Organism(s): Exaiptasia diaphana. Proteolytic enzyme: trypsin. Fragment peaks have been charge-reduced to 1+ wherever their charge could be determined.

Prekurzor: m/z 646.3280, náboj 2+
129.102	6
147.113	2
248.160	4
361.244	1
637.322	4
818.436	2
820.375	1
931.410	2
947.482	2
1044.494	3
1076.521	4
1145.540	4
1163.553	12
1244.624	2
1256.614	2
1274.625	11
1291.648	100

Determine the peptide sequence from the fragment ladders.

The precursor ion (m/z 646.3280, charge 2+) has a neutral mass of 1290.641 Da.

The y ions, taken from the C-terminus, build up from water plus a proton (19.018):
y1 147.113: +128.095 = K
y2 248.160: +101.047 = T
y3 361.244: +113.084 = L/I
y ion 818.436: +457.192 = residues left unassigned
y ion 947.482: +129.046 = E
y ion 1076.521: +129.039 = E
y ion 1163.553: +87.032 = S
Delta (MH+ - last y): 128.10 = K

From the N-terminus, the b series, with one proton (1.007) as its origin:
b ion 931.410: +930.403 = residues left unassigned
b ion 1044.494: +113.084 = L/I
b ion 1145.540: +101.046 = T
Whole peptide (MH+, less water) minus the last b ion: 128.10 = K

Combined: KSEE[457.192 Da]LTK. These steps give only the mass of each gap. Mass does not tell L from I, so L stands for either.

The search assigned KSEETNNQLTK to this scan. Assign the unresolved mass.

457.192: TNNQ, 457.192 by calculation
The peptide's calculated mass is 1290.642 Da.

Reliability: almost certain, 99%
Labelled peaks: y1-18 = 129.102, y1 = 147.113, y2 = 248.160, y3 = 361.244, precursor-18^2 = 637.322, y7 = 818.436, b8 = 931.410, y8 = 947.482, b9 = 1044.494, y9 = 1076.521, b10 = 1145.540, y10 = 1163.553, precursor = 1291.648